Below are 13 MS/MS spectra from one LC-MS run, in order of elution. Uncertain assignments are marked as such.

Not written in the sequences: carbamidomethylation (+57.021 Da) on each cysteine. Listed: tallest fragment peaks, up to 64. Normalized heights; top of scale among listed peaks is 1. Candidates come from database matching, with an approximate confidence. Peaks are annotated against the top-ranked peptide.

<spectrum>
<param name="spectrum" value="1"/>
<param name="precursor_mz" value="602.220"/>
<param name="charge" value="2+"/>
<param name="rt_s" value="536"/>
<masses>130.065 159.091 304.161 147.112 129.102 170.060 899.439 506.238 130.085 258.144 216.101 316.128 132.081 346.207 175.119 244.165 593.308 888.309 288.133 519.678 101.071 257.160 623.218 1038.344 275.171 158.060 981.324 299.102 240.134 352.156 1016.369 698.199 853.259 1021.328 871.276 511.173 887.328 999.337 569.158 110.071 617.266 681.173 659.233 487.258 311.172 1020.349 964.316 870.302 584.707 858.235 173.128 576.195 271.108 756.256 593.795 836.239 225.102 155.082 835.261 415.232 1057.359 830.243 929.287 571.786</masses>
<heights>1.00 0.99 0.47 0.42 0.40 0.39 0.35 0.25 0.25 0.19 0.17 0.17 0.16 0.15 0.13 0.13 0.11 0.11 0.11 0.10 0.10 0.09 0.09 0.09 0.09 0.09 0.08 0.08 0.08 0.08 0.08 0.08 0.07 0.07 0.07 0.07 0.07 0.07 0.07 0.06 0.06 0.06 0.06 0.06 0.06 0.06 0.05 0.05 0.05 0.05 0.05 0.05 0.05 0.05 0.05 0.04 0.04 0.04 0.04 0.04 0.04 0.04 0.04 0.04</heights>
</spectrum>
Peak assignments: y1 at 147.112, y2 at 275.171, y3 at 346.207, y4 at 506.238, y7 at 888.309, b2 at 316.128, b4 at 569.158, b5 at 698.199, b6 at 858.235, y1-H2O at 129.102, y1-NH3 at 130.085, y2-H2O at 257.160, y2-NH3 at 258.144, y5-H2O at 617.266, y6-H2O at 756.256, y7-H2O at 870.302, y7-NH3 at 871.276, y8-H2O at 999.337, b5-NH3 at 681.173, a2 at 288.133, immonium Q at 101.071, immonium W at 159.091
Proposed sequence: WENDECAQK plus an aluminium ion in place of three protons (+23.958 Da), site not determined
Confidence in the match: 90%

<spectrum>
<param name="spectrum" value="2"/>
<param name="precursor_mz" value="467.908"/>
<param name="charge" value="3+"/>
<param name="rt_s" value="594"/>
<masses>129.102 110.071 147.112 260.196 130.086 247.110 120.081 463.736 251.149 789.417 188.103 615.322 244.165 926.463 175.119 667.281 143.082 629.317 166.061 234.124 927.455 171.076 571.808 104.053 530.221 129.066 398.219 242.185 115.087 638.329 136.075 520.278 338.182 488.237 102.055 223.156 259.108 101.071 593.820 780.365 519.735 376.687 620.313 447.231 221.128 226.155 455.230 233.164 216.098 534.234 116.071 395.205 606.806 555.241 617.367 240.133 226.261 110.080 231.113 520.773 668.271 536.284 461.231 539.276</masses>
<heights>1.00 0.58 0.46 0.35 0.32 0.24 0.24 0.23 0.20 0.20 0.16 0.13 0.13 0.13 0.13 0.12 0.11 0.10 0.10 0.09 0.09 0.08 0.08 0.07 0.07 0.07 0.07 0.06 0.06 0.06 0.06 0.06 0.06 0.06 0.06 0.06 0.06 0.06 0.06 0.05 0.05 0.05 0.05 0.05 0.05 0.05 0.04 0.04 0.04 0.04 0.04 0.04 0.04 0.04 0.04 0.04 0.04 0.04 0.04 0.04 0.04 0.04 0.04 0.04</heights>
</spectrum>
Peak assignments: y1 at 147.112, y2 at 260.196, y5 at 617.367, y7 at 789.417, y7²⁺ at 395.205, y8 at 926.463, y8²⁺ at 463.736, y9²⁺ at 520.278, y10²⁺ at 593.820, b2 at 216.098, y1-H2O at 129.102, y1-NH3 at 130.086, y2-H2O at 242.185, y8-NH3²⁺ at 455.230, a2 at 188.103, int(IH-CO) at 223.156, int(IH) at 251.149, int(FIH) at 398.219, immonium H at 110.071, immonium F at 120.081
Proposed sequence: NTFIHGN(deam)KNDIK
Confidence in the match: 85%
Could also be: NTFIHGNKN(deam)DIK (15%)
The site of the modification is ambiguous.
PTMs: deamidation on N7
Bond coverage: 7 of 11

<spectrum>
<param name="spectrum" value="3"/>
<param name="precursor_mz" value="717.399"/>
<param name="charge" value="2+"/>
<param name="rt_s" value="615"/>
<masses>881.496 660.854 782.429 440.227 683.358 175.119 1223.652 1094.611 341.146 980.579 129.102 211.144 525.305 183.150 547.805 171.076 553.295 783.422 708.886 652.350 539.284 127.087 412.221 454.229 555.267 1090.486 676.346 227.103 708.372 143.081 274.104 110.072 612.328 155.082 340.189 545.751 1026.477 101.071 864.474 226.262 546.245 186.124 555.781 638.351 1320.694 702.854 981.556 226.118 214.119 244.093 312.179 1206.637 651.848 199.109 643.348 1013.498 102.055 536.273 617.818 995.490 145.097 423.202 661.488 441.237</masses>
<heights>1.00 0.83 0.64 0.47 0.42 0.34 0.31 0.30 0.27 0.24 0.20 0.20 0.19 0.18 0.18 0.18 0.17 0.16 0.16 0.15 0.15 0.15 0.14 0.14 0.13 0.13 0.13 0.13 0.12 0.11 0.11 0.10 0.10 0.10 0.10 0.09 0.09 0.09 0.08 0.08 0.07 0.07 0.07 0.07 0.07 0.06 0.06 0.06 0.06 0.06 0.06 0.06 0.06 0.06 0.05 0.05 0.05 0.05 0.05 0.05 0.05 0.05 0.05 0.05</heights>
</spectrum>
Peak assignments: y1 at 175.119, y2 at 312.179, y4 at 555.267, y5 at 683.358, y6 at 782.429, y7 at 881.496, y9 at 1094.611, y9²⁺ at 547.805, y10 at 1223.652, y10²⁺ at 612.328, y11 at 1320.694, y11²⁺ at 660.854, b2 at 211.144, b3 at 340.189, b4 at 454.229, b5 at 553.295, y7-NH3 at 864.474, y10-NH3 at 1206.637, y11-H2O²⁺ at 651.848, y11-NH3²⁺ at 652.350, b5-NH3 at 536.273, a2 at 183.150, a5 at 525.305, precursor-NH3²⁺ at 708.886, int(NV-CO) at 186.124, int(PE-CO) at 199.109, int(NV) at 214.119, int(PE) at 227.103, int(EN) at 244.093, int(PEN) at 341.146, int(PENVV) at 539.284, int(PENVVV) at 638.351, immonium Q at 101.071, immonium E at 102.055, immonium H at 110.072
Proposed sequence: LPENVVVKDQHR
Confidence in the match: 99%
PTMs: none
Bond coverage: 10 of 11

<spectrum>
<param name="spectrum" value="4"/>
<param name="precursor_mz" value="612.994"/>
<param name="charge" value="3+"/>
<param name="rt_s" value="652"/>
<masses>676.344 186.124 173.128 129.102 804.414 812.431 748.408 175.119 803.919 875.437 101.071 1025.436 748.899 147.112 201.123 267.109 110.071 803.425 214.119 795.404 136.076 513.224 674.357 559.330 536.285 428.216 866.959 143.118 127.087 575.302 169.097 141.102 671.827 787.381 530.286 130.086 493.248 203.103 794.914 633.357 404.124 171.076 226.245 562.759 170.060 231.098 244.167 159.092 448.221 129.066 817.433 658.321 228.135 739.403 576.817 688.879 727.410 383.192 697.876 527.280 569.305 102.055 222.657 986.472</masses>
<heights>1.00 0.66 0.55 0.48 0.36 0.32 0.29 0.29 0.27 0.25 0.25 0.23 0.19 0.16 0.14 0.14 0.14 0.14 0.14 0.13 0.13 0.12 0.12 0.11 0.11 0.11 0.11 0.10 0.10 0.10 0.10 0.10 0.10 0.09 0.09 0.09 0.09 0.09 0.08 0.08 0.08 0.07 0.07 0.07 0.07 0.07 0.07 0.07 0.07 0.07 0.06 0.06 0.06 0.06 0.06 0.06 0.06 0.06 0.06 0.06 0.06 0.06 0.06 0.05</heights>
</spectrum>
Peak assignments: y1 at 175.119, y3²⁺ at 222.657, y4 at 559.330, y5 at 674.357, y8²⁺ at 527.280, y9²⁺ at 576.817, y10²⁺ at 633.357, y11²⁺ at 697.876, y12²⁺ at 748.408, y13²⁺ at 812.431, b2 at 214.119, y11-H2O²⁺ at 688.879, y12-H2O²⁺ at 739.403, y13-H2O²⁺ at 803.425, y13-NH3²⁺ at 803.919, a2 at 186.124, immonium Q at 101.071, immonium E at 102.055, immonium H at 110.071, y13-NH3²⁺ M+1 at 804.414
Proposed sequence: NVQTEIVNKHN(deam)DLRR
Confidence in the match: 90%
Could also be: NVQTEIVN(deam)KHNDLRR (10%)
The site of the modification is ambiguous.
PTMs: deamidation on N11
Bond coverage: 10 of 14

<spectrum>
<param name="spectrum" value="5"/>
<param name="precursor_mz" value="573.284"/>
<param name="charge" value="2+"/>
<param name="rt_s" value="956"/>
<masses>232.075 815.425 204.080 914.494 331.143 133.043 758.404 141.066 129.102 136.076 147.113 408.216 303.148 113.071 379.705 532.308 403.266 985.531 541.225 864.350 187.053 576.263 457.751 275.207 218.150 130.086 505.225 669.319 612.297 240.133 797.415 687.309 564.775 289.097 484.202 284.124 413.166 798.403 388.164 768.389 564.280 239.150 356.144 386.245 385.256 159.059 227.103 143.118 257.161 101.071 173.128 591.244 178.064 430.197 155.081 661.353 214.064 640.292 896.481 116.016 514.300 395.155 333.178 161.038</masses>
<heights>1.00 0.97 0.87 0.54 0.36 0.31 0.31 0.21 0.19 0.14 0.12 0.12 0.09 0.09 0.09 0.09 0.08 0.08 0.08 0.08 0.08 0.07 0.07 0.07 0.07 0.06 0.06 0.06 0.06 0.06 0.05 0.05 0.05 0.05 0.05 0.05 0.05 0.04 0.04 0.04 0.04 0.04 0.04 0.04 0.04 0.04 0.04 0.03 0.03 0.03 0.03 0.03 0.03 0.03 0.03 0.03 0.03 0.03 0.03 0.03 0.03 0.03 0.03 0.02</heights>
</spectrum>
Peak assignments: y1 at 147.113, y2 at 275.207, y3 at 403.266, y4 at 532.308, y5 at 661.353, y6 at 758.404, y6²⁺ at 379.705, y7 at 815.425, y7²⁺ at 408.216, y8 at 914.494, y8²⁺ at 457.751, y9 at 985.531, b2 at 232.075, b3 at 331.143, b4 at 388.164, y1-H2O at 129.102, y1-NH3 at 130.086, y3-H2O at 385.256, y4-H2O at 514.300, y7-H2O at 797.415, y7-NH3 at 798.403, y8-H2O at 896.481, b2-H2O at 214.064, a1 at 133.043, a2 at 204.080, a3 at 303.148, precursor-H2O²⁺ at 564.280, precursor-NH3²⁺ at 564.775, int(GP) at 155.081, int(PE) at 227.103, int(QK) at 257.161, int(GPE) at 284.124, int(PEE) at 356.144, int(GPEE) at 413.166, int(PEEQ) at 484.202, int(PEEQK) at 612.297, immonium Q at 101.071
Proposed sequence: CAVGPEEQKK
Confidence in the match: 99%
PTMs: only the fixed ones
Bond coverage: 9 of 9

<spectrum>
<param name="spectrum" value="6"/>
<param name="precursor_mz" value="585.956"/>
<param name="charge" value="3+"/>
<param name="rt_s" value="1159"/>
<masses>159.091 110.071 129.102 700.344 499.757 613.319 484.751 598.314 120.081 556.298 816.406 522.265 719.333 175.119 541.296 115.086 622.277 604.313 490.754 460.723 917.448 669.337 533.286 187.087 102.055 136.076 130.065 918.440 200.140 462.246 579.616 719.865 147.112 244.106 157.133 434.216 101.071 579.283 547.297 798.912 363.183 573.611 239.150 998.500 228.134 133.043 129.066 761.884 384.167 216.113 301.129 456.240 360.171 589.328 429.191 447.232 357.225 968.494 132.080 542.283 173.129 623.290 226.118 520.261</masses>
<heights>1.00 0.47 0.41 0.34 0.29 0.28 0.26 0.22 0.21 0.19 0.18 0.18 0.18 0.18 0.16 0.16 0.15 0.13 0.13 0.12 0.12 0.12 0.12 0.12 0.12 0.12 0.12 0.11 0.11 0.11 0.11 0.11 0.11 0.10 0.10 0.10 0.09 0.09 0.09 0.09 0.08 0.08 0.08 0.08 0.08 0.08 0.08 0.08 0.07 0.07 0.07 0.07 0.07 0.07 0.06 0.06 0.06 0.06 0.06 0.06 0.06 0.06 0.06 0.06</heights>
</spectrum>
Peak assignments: y1 at 175.119, y4 at 522.265, y5 at 669.337, y6 at 816.406, y7 at 917.448, b3 at 357.225, b6 at 700.344, b8-H2O²⁺ at 460.723, precursor-H2O³⁺ at 579.283, precursor-NH3³⁺ at 579.616, immonium H at 110.071, immonium F at 120.081, immonium Y at 136.076
Proposed sequence: RTVPMDHTFFPSYR isolated at M+2
Confidence in the match: 99%
PTMs: none
Bond coverage: 7 of 13

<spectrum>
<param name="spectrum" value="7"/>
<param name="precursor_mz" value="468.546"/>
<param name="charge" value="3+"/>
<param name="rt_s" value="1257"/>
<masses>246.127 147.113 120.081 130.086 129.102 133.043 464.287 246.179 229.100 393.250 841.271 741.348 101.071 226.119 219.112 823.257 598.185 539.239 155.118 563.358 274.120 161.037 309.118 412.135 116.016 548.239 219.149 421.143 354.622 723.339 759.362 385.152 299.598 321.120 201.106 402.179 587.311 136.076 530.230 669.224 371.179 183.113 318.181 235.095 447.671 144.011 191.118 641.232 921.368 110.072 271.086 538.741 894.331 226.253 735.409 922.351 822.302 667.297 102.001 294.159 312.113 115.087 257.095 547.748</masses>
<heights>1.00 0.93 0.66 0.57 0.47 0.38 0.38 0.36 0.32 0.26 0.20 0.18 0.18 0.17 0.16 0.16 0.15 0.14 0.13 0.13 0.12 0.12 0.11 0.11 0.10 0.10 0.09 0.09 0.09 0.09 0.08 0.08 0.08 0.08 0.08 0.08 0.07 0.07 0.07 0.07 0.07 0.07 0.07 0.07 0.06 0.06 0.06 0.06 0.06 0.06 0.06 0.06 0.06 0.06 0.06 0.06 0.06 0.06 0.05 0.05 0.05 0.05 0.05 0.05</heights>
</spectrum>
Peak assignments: y1 at 147.113, y2 at 246.179, y3 at 393.250, y4 at 464.287, y5 at 563.358, y7 at 735.409, b2 at 274.120, b3 at 402.179, b5 at 598.185, b6 at 669.224, b8 at 841.271, y1-H2O at 129.102, y1-NH3 at 130.086, b3-NH3 at 385.152, b8-H2O at 823.257, a1 at 133.043, a2 at 246.127, a6 at 641.232, int(AF-CO) at 191.118, int(AF) at 219.112, int(VAF) at 318.181, immonium Q at 101.071, immonium F at 120.081
Proposed sequence: CLQDGAGDVAFVK with an aluminium ion in place of three protons (+23.958 Da) (unlocalised)
Confidence in the match: 90%

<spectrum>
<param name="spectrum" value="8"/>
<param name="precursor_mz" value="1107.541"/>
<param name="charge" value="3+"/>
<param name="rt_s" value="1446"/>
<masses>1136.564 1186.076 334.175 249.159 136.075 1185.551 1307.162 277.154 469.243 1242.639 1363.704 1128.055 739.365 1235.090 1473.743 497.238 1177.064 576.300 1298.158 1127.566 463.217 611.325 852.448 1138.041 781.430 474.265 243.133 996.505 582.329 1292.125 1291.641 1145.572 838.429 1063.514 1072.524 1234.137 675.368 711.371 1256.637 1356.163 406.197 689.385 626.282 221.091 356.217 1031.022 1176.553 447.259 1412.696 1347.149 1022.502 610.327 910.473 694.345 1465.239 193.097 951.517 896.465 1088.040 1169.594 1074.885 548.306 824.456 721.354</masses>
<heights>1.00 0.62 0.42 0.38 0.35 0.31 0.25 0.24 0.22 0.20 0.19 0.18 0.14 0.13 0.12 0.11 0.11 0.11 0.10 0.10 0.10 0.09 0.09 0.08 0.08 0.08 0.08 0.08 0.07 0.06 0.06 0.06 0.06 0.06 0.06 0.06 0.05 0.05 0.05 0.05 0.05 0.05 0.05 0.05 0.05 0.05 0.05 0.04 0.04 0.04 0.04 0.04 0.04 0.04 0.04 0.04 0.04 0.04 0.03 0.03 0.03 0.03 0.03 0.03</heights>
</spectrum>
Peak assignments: y4 at 474.265, y5 at 611.325, y7 at 781.430, y8 at 910.473, y11 at 1256.637, y15²⁺ at 896.465, y17²⁺ at 996.505, y20²⁺ at 1185.551, y21²⁺ at 1235.090, y24²⁺ at 1412.696, b2 at 277.154, b3 at 334.175, b4 at 497.238, b5 at 610.327, b6 at 739.365, b7 at 852.448, b8 at 951.517, y10-H2O²⁺ at 576.300, y18-H3PO4²⁺ at 1031.022, y19-H3PO4²⁺ at 1088.040, y20-H3PO4²⁺ at 1136.564, y20-H2O²⁺ at 1176.553, y22-H3PO4²⁺ at 1242.639, y23-H3PO4²⁺ at 1307.162, y24-H3PO4²⁺ at 1363.704, y26-H3PO4²⁺ at 1473.743, b6-H2O at 721.354, a2 at 249.159, a4 at 469.243, a5 at 582.329, a6 at 711.371, a7 at 824.456, precursor-H3PO4³⁺ at 1074.885, int(GY-CO) at 193.097, int(GY) at 221.091, int(LE) at 243.133, int(LEI) at 356.217, int(YLE) at 406.197, int(LGYL) at 447.259, int(GYLE) at 463.217, immonium Y at 136.075, y20-H2O²⁺ M+1 at 1177.064
Proposed sequence: YLGYLEIVPNS(ph)AEERLHSMKEGIHAQQK
Confidence in the match: 98%
PTMs: phosphorylation on S11
Bond coverage: 14 of 27

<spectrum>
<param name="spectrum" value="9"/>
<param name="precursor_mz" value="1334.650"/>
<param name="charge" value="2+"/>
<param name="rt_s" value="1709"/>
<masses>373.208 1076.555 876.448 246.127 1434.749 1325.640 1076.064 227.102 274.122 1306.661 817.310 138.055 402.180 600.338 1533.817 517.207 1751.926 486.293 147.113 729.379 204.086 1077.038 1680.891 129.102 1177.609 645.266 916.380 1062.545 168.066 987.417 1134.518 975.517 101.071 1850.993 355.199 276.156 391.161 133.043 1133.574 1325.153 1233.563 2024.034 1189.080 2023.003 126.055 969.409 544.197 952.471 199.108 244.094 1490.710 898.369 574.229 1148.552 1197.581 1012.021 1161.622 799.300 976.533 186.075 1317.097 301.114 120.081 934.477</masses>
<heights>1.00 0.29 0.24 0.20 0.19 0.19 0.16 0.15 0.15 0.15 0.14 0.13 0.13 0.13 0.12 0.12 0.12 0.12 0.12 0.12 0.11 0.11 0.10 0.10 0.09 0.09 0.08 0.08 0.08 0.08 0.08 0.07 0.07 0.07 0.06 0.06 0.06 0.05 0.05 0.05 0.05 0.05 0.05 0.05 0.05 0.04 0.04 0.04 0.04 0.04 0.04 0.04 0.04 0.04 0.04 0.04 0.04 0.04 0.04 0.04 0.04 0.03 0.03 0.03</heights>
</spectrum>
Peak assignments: y1 at 147.113, y2 at 276.156, y3 at 373.208, y4 at 486.293, y5 at 600.338, y6 at 729.379, y7 at 876.448, y8 at 975.517, y9 at 1076.555, y10 at 1177.609, y11 at 1306.661, y12 at 1434.749, y13 at 1533.817, y14 at 1680.891, y15 at 1751.926, y16 at 1850.993, y18²⁺ at 1012.021, y20²⁺ at 1076.064, y21²⁺ at 1133.574, y22²⁺ at 1197.581, b2 at 274.122, b3 at 402.180, b4 at 517.207, b5 at 574.229, b6 at 645.266, b8 at 817.310, b9 at 916.380, b10 at 987.417, b12 at 1233.563, b14 at 1490.710, y1-H2O at 129.102, y3-H2O at 355.199, y22-NH3²⁺ at 1189.080, b8-H2O at 799.300, b9-H2O at 898.369, b10-H2O at 969.409, a1 at 133.043, a2 at 246.127, precursor-H2O²⁺ at 1325.153, precursor-NH3²⁺ at 1325.640, int(PE-CO) at 199.108, int(PE) at 227.102, int(QD) at 244.094, int(QDG) at 301.114, int(FEN) at 391.161, immonium Q at 101.071, immonium F at 120.081
Proposed sequence: CLQDGAGDVAFVKETTVFENLPEK isolated at M+1
Confidence in the match: 99%
PTMs: only the fixed ones
Bond coverage: 21 of 23

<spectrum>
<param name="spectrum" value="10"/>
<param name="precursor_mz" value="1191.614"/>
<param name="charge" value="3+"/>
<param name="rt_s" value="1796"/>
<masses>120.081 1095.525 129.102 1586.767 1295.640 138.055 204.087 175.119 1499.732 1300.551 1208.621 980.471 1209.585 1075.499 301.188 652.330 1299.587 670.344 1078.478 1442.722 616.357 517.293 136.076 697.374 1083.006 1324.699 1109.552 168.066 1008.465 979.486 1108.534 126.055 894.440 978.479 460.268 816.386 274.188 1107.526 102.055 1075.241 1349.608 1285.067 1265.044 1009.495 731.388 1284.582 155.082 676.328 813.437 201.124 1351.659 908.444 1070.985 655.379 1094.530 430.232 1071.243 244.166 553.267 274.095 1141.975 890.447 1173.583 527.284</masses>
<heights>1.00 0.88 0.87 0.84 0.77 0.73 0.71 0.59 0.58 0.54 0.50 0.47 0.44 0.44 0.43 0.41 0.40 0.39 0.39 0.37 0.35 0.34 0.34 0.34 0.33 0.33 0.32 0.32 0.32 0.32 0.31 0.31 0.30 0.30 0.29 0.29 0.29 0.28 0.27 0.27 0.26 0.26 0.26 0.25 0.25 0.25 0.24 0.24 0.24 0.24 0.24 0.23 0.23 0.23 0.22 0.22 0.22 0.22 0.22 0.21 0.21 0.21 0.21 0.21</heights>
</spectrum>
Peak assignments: y1 at 175.119, y2 at 274.188, y3 at 460.268, y10 at 1208.621, y12 at 1442.722, y13 at 1499.732, y14 at 1586.767, y23²⁺ at 1295.640, b7 at 670.344, b13 at 1324.699, b16²⁺ at 813.437, b6-H2O at 553.267, b7-H2O at 652.330, b14-H2O²⁺ at 697.374, b23-H2O²⁺ at 1173.583, a1 at 102.055, immonium F at 120.081, immonium Y at 136.076
Proposed sequence: ESGPSLVKPSQTLSLTCTVSGFSLNSYAVTWVR isolated at M+1
Confidence in the match: 90%
PTMs: only the fixed ones
Bond coverage: 11 of 32

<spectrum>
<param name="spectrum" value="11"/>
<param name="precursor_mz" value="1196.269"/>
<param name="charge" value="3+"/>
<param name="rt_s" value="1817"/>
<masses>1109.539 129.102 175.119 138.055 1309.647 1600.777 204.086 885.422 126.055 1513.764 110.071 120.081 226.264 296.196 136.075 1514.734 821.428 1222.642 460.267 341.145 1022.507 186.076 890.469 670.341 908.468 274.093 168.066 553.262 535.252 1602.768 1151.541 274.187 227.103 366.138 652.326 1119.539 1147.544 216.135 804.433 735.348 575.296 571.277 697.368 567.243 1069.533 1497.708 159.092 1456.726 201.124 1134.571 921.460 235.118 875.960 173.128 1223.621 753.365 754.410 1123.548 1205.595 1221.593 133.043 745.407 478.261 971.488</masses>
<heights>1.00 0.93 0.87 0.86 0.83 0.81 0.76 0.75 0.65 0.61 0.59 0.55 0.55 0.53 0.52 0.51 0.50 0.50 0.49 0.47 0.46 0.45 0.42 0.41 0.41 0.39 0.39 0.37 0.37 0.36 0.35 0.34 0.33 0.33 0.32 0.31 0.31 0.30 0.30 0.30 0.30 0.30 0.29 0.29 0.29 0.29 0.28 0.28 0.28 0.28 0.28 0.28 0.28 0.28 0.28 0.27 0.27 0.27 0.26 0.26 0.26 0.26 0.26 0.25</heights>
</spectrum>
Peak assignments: y1 at 175.119, y2 at 274.187, y3 at 460.267, y6 at 745.407, y7 at 908.468, y8 at 1022.507, y9 at 1109.539, y10 at 1222.642, y11 at 1309.647, y12 at 1456.726, y13 at 1513.764, y14 at 1600.777, b6 at 571.277, b7 at 670.341, y10-NH3 at 1205.595, b6-H2O at 553.262, b7-H2O at 652.326, b14-H2O²⁺ at 697.368, b15-NH3²⁺ at 754.410, b16-H2O²⁺ at 804.433, int(SL-CO) at 173.128, int(SL) at 201.124, immonium F at 120.081, immonium C(cam) at 133.043, immonium Y at 136.075, immonium W at 159.092
Proposed sequence: ESGPSLVKPSQTLSLTCTVSGFSLSNYDVAWVR isolated at M+1
Confidence in the match: 90%
PTMs: only the fixed ones
Bond coverage: 14 of 32

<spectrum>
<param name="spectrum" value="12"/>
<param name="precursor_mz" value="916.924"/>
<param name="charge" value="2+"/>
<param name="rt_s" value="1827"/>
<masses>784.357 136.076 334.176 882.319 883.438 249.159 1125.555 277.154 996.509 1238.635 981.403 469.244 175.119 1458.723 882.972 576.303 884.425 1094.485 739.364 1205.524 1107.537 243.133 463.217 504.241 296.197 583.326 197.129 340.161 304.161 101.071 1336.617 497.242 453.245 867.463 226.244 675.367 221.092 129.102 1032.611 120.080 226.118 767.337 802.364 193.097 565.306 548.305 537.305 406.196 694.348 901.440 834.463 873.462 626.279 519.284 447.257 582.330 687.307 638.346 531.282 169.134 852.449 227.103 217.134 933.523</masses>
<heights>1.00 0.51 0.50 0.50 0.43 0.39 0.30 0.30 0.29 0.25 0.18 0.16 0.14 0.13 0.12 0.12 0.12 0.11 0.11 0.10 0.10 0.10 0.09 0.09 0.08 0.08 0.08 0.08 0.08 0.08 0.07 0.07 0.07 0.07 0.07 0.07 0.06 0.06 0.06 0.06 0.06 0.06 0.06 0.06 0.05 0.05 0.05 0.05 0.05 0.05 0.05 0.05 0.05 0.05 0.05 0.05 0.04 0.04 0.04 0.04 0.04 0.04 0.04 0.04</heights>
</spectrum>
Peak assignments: y1 at 175.119, y2 at 304.161, y4 at 504.241, y8 at 981.403, y9 at 1094.485, y11 at 1336.617, b2 at 277.154, b3 at 334.176, b4 at 497.242, b6 at 739.364, b7 at 852.449, y6-H3PO4 at 687.307, y7-H3PO4 at 784.357, y9-H3PO4 at 996.509, y10-H3PO4 at 1125.555, y10-H2O at 1205.524, y11-H3PO4 at 1238.635, y13-H3PO4 at 1458.723, a2 at 249.159, a4 at 469.244, int(VP-CO) at 169.134, int(GY-CO) at 193.097, int(VP) at 197.129, int(GY) at 221.092, int(LE) at 243.133, int(YLE) at 406.196, int(LGYL) at 447.257, int(GYLE) at 463.217, int(YLEI) at 519.284, immonium Y at 136.076
Proposed sequence: YLGYLEIVPNS(ph)AEER
Confidence in the match: 95%
PTMs: phosphorylation on S11
Bond coverage: 8 of 14

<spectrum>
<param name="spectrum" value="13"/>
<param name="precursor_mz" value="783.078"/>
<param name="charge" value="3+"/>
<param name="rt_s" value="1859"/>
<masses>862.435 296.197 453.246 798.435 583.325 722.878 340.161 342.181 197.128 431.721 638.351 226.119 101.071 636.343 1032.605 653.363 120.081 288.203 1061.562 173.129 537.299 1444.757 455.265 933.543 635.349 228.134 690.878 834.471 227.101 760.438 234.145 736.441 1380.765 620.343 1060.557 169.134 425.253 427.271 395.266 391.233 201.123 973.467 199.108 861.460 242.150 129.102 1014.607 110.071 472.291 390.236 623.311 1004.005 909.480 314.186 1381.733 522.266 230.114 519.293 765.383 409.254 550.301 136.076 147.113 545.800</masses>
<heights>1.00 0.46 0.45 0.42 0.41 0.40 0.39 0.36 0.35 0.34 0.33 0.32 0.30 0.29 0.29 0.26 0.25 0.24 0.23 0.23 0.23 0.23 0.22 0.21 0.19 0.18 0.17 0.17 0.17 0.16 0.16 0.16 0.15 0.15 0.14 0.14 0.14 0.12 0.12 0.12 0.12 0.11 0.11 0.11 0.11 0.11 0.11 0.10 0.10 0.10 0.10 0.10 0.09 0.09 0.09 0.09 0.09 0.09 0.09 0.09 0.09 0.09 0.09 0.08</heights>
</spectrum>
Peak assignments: no assignments
Proposed sequence: unidentified

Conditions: For digestion, trypsin was used. The experiment used Orbitrap Exploris 480 as its mass spectrometer.